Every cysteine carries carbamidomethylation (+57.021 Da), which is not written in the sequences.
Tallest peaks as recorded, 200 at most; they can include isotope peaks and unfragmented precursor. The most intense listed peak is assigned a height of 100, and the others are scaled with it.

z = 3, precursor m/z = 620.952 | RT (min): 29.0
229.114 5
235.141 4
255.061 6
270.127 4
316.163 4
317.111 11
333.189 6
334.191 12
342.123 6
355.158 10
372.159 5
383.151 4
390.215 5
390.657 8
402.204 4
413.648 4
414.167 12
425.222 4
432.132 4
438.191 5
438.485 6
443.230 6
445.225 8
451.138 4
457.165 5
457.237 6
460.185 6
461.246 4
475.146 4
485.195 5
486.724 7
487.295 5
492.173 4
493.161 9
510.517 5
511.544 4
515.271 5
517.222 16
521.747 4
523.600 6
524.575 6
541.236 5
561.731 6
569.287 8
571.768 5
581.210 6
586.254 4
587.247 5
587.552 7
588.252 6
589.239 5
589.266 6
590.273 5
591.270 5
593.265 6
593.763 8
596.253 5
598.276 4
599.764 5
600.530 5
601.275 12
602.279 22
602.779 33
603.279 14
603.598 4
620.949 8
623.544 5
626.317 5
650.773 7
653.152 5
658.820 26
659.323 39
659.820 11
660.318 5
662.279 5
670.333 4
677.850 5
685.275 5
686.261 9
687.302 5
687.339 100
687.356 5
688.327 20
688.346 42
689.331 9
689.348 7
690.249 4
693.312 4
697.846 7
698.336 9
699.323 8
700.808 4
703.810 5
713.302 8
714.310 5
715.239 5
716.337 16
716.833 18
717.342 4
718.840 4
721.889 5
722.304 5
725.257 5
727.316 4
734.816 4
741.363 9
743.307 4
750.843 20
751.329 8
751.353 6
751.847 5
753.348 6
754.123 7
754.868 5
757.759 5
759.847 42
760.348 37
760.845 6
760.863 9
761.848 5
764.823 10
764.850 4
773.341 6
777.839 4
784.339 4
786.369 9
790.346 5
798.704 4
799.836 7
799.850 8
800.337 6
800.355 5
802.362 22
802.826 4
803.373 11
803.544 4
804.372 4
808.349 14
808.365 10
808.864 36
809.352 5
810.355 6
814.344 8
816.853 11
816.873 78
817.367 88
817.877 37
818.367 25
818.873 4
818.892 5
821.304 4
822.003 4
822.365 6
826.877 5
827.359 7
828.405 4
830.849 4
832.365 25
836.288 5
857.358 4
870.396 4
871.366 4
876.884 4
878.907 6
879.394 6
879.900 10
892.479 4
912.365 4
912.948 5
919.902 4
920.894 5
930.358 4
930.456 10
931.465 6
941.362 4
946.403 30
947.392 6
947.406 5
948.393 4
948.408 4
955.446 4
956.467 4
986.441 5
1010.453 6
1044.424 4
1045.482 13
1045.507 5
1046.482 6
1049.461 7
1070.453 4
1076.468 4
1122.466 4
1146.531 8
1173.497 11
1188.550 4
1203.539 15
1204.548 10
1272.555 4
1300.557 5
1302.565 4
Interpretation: DLNSDIGTDKDPEQWK
Conf.: very strong
Mods: none
Chemical formula: C79H121N21O31
Share of listed intensity explained: 35%
Measured neutral mass: 1859.834 Da
Stretches of unproven order: D1-L2, P12-E13, W15-K16
Fragment annotation: 333.189 -> y2, 461.246 -> y3, 687.339 -> y5, 802.362 -> y6, 930.456 -> y7, 1045.482 -> y8, 1146.531 -> y9, 1203.539 -> y10, 602.279 -> y10^2, 658.820 -> y11^2, 716.337 -> y12^2, 759.847 -> y13^2, 816.873 -> y14^2, 229.114 -> b2, 700.808 -> b13^2, 316.163 -> y2-NH3, 593.763 -> y10-NH3^2, 750.843 -> y13-H2O^2, 751.329 -> y13-NH3^2, 808.349 -> y14-NH3^2, 620.949 -> prec^3, 342.123 -> int(DPE), 355.158 -> int(PEQ), 541.236 -> int(PEQW), 659.323 -> y11^2 isotope, 659.820 -> y11^2 2nd isotope, 660.318 -> y11^2 3rd isotope, 688.346 -> y5 isotope, 689.348 -> y5 2nd isotope, 716.833 -> y12^2 isotope, 760.348 -> y13^2 isotope, 760.845 -> y13^2 2nd isotope, 931.465 -> y7 isotope, 1046.482 -> y8 isotope, 1204.548 -> y10 isotope

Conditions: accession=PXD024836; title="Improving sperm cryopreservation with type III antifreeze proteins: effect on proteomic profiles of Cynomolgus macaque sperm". Experimental condition: organism: Macaca fascicularis; material: sperm. Proteins were proteolysed with trypsin. The experiment used timsTOF Pro as its mass spectrometer.